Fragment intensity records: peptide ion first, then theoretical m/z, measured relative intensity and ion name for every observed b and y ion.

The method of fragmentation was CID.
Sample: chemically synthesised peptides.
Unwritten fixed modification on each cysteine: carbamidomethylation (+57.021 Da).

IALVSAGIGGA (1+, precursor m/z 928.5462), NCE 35
• 725.456 → 1.00 b8+
• 839.499 → 0.72 b10+
• 782.477 → 0.65 b9+
• 612.372 → 0.42 b7+
• 815.462 → 0.36 y10+
• 532.273 → 0.29 y7+
• 744.425 → 0.24 y9+
• 555.350 → 0.17 b6+
• 484.313 → 0.14 b5+
• 631.341 → 0.14 y8+
• 445.241 → 0.10 y6+
• 397.281 → 0.07 b4+
• 298.213 → 0.04 b3+

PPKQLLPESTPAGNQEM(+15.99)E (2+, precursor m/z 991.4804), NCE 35
• 677.434 → 1.00 b6+
• 891.351 → 0.91 y8+
• 1091.609 → 0.85 b10+
• 1305.526 → 0.84 y12+
• 917.954 → 0.46 b17++
• 903.530 → 0.34 b8+
• 844.436 → 0.26 b16++
• 1259.699 → 0.24 b12+
• 774.487 → 0.15 b7+
• 564.350 → 0.14 b5+
• 942.954 → 0.12 y17++
• 1079.431 → 0.12 y10+
• 1430.764 → 0.11 b14+
• 723.261 → 0.08 y6+
• 1316.721 → 0.08 b13+
• 1418.610 → 0.08 y13+
• 323.208 → 0.07 b3+
• 1558.822 → 0.07 b15+
• 451.266 → 0.05 b4+
• 779.915 → 0.05 b15++
• 894.428 → 0.05 y16++
• 552.197 → 0.04 y4+
• 794.299 → 0.04 y7+
• 1208.474 → 0.04 y11+
• 1687.865 → 0.04 b16+
• 424.138 → 0.03 y3+
• 546.308 → 0.03 b10++
• 666.240 → 0.03 y5+
• 715.886 → 0.03 b14++
• 1188.662 → 0.03 b11+
• 295.096 → 0.01 y2+

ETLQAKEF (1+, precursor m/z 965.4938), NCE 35
• 800.415 → 1.00 b7+
• 543.277 → 0.24 b5+
• 494.261 → 0.16 y4+
• 671.372 → 0.16 b6+
• 423.224 → 0.15 y3+
• 836.451 → 0.09 y7+
• 735.404 → 0.08 y6+
• 472.240 → 0.06 b4+
• 622.320 → 0.06 y5+

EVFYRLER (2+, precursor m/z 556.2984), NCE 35
• 491.777 → 1.00 y7++
• 937.478 → 0.96 b7+
• 175.119 → 0.36 y1+
• 417.246 → 0.17 y3+
• 442.243 → 0.17 y6++
• 539.250 → 0.13 b4+
• 808.435 → 0.12 b6+
• 695.351 → 0.09 b5+
• 229.118 → 0.06 b2+
• 304.162 → 0.06 y2+
• 368.709 → 0.04 y5++
• 736.410 → 0.04 y5+
• 883.478 → 0.04 y6+
• 287.177 → 0.03 y4++
• 376.187 → 0.03 b3+
• 573.347 → 0.03 y4+

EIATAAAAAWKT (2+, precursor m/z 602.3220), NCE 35
• 542.793 → 1.00 b11++
• 956.484 → 0.35 b10+
• 486.256 → 0.16 b5+
• 557.293 → 0.15 b6+
• 576.314 → 0.10 y5+
• 248.160 → 0.09 y2+
• 770.404 → 0.09 b9+
• 699.367 → 0.08 b8+
• 505.277 → 0.07 y4+
• 718.388 → 0.07 y7+
• 628.330 → 0.06 b7+
• 647.351 → 0.06 y6+
• 961.510 → 0.06 y10+
• 434.240 → 0.05 y3+
• 537.801 → 0.05 y11++
• 789.425 → 0.05 y8+
• 1084.579 → 0.05 b11+
• 890.473 → 0.03 y9+
• 314.171 → 0.02 b3+
• 359.698 → 0.02 y7++
• 415.219 → 0.02 b4+
• 481.259 → 0.02 y10++
• 1074.594 → 0.02 y11+
• 243.134 → 0.01 b2+
• 445.740 → 0.01 y9++

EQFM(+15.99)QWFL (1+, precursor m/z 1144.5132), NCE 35
• 1013.419 → 1.00 b7+
• 866.350 → 0.73 b6+
• 887.412 → 0.13 y6+
• 680.271 → 0.11 b5+
• 593.308 → 0.06 y4+
• 552.212 → 0.03 b4+
• 740.344 → 0.03 y5+
• 1015.471 → 0.01 y7+

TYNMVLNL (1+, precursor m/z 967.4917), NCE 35
• 836.397 → 1.00 b7+
• 609.270 → 0.98 b5+
• 722.354 → 0.95 b6+
• 703.381 → 0.25 y6+
• 510.202 → 0.22 b4+
• 379.161 → 0.15 b3+
• 458.297 → 0.14 y4+
• 589.338 → 0.11 y5+
• 359.229 → 0.05 y3+